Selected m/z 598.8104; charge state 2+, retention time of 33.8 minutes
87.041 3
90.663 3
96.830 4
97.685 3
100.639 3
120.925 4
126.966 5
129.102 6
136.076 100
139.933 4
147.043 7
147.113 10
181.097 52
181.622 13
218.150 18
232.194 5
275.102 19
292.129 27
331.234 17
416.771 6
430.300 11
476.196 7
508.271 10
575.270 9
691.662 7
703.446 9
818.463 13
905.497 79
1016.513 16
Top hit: YQSDSSVVIAK
Est. probability: 99%
Elemental formula: C52H85N13O19
Matched intensity: 69%
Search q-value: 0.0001
Measured neutral mass: 1195.606 Da
Assignments: 136.08 immonium Y; 905.50 y9; 292.13 b2; 275.10 b2-NH3; 218.15 y2; 331.23 y3; 1016.51 y10-NH3; 818.46 y8; 430.30 y4; 508.27 y10-H2O++; 147.11 y1; 129.10 y1-H2O

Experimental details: Origin (species): Arabidopsis thaliana. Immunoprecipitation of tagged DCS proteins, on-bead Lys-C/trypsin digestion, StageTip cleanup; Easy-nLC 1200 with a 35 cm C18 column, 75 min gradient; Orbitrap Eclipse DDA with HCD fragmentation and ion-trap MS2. Sample details: genotype: DCS1 overexpression (YFP tag); treatment: immunoprecipitation bait DCS1 (YFP tag). The protease used was trypsin. Acquired with HCD fragmentation.